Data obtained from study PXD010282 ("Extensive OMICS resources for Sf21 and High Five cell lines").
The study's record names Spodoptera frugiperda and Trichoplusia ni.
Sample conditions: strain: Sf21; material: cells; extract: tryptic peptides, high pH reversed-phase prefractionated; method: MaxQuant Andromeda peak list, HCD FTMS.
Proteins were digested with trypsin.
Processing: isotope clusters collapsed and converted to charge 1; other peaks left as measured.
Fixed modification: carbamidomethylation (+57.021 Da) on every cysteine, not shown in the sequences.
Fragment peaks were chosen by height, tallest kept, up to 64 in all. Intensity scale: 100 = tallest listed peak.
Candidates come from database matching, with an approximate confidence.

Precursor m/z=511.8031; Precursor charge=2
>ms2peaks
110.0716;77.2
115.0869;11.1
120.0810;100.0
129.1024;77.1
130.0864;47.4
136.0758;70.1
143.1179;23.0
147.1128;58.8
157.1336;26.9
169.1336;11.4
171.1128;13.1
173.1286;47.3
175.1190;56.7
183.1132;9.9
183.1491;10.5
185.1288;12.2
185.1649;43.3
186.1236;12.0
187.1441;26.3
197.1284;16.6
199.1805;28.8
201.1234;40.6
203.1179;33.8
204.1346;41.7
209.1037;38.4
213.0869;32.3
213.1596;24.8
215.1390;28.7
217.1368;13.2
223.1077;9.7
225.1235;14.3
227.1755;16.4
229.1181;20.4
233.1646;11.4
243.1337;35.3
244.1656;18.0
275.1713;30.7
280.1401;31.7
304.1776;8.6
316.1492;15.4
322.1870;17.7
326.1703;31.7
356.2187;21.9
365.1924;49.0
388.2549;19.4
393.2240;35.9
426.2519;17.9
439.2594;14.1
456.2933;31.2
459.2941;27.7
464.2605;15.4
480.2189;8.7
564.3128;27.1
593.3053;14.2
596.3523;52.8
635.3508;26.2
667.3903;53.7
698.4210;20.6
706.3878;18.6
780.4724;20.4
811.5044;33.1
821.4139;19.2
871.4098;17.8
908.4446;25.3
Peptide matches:
- (fo)-TLLAHAIAGK (0.90)
Mods: formylation on the N-terminus | Chemical formula: C46H79N13O13 | Calculated mass: 1021.5920 Da | Mass error: -0.4 ppm | Explained intensity: 41% | Backbone bonds with an ion: 8 of 9 | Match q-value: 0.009 | Observed mass: 1021.592 Da | Order not fixed by the main ion series: T1-L2
Interpreted peaks: 147.1128 (y1); 204.1346 (y2); 275.1713 (y3); 388.2549 (y4); 459.2941 (y5); 596.3523 (y6); 667.3903 (y7); 780.4724 (y8); 243.1337 (b2); 356.2187 (b3); 564.3128 (b5); 635.3508 (b6); 129.1024 (y1-H2O); 130.0864 (y1-NH3); 186.1236 (y2-H2O); 225.1235 (b2-H2O); 215.1390 (a2); 280.1401 (AHA internal); 322.1870 (LAH internal); 393.2240 (LAHA internal); 110.0716 (H immonium)